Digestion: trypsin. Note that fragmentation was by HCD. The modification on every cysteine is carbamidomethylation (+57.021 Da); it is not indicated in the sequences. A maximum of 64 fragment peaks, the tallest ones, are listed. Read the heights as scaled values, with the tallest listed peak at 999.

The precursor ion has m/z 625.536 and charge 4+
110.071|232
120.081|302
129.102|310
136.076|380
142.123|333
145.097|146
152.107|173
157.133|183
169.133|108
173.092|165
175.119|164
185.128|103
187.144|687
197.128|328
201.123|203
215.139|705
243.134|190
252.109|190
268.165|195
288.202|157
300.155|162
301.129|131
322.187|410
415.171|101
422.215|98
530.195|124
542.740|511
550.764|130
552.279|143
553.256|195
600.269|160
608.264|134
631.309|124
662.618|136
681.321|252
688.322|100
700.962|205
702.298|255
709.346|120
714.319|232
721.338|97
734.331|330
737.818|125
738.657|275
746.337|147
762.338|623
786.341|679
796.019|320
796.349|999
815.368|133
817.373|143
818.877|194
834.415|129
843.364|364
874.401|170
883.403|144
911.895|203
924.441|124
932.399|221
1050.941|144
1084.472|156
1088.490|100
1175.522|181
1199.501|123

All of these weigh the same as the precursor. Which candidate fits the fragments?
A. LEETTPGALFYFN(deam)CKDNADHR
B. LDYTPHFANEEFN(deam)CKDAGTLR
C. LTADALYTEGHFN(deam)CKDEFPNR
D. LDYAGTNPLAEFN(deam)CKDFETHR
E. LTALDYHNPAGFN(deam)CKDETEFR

Candidate E: LTALDYHNPAGFN(deam)CKDETEFR.

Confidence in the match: 99%
Annotation: 796.349 [y6]; 215.139 [b2]; 187.144 [a2]; 786.341 [y13²⁺]; 762.338 [y19³⁺]; 542.740 [y8²⁺]; 322.187 [y2]; 136.076 [immonium Y]; 843.364 [y14²⁺]; 197.128 [b2-H2O]; 796.019 [y20³⁺]; 120.081 [immonium F]; 738.657 [y18³⁺]; 702.298 [y11²⁺]; 681.321 [y5]; 110.071 [immonium H]; 700.962 [y17³⁺]; 911.895 [y15²⁺]; 268.165 [b3-H2O]; 252.109 [int(HN)]; 157.133 [int(AL-CO)]; 173.092 [int(TA)]; 175.119 [y1]; 300.155 [int(ALD)]; 1084.472 [y8]; 145.097 [int(TA-CO)]; 1050.941 [y17²⁺]; 552.279 [y4]; 662.618 [y16³⁺]; 608.264 [y15³⁺]; 301.129 [int(YH)]; 737.818 [y12²⁺]; 924.441 [y7]; 1199.501 [y9]; 185.128 [int(AL)]; 415.171 [int(YHN)]